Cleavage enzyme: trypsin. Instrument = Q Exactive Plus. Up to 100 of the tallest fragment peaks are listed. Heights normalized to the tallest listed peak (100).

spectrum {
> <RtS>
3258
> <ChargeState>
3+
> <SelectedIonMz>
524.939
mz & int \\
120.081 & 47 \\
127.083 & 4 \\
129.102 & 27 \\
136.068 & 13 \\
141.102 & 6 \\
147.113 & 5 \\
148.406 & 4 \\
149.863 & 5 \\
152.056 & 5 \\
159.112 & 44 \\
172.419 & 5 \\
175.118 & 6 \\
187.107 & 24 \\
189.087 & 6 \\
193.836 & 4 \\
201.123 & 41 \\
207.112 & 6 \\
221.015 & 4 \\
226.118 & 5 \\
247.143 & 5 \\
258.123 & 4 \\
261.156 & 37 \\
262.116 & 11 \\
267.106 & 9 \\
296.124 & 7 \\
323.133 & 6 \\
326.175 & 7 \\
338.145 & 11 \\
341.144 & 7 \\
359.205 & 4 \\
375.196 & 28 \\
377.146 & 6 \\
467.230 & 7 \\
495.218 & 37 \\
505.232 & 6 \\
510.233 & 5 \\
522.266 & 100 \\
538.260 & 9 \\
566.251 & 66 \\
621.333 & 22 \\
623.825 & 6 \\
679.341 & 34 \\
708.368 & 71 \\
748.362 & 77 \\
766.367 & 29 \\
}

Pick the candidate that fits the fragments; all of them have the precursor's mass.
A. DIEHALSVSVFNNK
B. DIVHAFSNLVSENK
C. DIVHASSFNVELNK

Answer: A
b and y ions that find a matching peak: 10 for A, 2 for B and 2 for C.

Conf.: 0.99
Fragment assignments: y1 (147.113) | y2 (261.156) | y3 (375.196) | y4 (522.266) | y5 (621.333) | y6 (708.368) | b4 (495.218) | b5 (566.251) | b6 (679.341) | b7 (766.367) | y1-H2O (129.102) | y4-NH3 (505.232) | b7-H2O (748.362) | a2 (201.123) | a5 (538.260) | int SV-CO (159.112) | int SV (187.107) | int VF (247.143) | int FN (262.116) | int EH (267.106) | int EHA (338.145) | immonium F (120.081)